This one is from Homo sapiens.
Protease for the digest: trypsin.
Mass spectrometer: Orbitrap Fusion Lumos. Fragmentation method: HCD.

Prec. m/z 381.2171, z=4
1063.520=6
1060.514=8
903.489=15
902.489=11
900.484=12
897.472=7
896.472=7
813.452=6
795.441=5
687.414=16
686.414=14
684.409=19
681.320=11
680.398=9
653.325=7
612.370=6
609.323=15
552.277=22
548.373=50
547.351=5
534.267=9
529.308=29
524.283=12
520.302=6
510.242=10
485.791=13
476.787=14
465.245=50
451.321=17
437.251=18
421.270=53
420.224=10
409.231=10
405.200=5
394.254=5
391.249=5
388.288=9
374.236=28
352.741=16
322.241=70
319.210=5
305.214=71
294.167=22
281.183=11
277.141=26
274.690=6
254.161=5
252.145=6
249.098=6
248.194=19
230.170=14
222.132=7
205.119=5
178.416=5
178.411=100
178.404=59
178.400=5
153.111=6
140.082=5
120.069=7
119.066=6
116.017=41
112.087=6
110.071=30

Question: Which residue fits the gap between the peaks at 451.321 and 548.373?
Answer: Difference 97.052, in line with proline (P) (residue mass 97.053).

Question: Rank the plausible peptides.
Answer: [+304.2071]-C[+57.0215]SEHRPK[+304.2071] [0.99]

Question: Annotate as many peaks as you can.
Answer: 110.071 imm. H, 112.087 imm. R-NH3, 274.690 y2(2+), 281.183 y4(3+), 305.214 whole tag, 352.741 y3(2+), 421.270 y4(2+), 437.251 a1, 451.321 y1, 465.245 b1, 476.787 y5-H2O(2+), 485.791 y5(2+), 510.242 internal SEHR, 520.302 y6-H2O(2+), 524.283 a2, 529.308 y6(2+), 534.267 b2-H2O, 548.373 y2, 552.277 b2, 653.325 a3, 681.320 b3

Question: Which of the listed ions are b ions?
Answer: b1, b2 and b3.